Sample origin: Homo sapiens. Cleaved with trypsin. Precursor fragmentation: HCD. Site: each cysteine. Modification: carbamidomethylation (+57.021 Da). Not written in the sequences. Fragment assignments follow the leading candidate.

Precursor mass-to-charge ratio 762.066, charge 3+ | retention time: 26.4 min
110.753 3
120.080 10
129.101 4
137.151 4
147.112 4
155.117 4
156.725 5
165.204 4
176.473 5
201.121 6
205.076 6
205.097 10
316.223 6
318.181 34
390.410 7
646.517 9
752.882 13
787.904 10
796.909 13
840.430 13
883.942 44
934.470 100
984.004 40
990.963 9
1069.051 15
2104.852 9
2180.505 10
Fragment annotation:
934.470,y18++
883.942,y17++
984.004,y19++
318.181,b3
1069.051,y21++
840.430,y16++
796.909,y15++
752.882,y14-NH3++
787.904,y15-H2O++
120.080,immonium F
205.097,b2
201.121,internal VT
147.112,y1
129.101,y1-H2O
Likeliest peptide: FGIVTSSAGTGTTEDTEAKKRK (high)
Mods: none
Chemical formula: C96H162N28O36
Calculated monoisotopic mass: 2283.1707 Da
Explained intensity: 80%
Backbone bonds with an ion: 8 of 21
Organism: Homo sapiens
Measured neutral mass: 2283.176 Da
Stretches of unproven order: A8-R21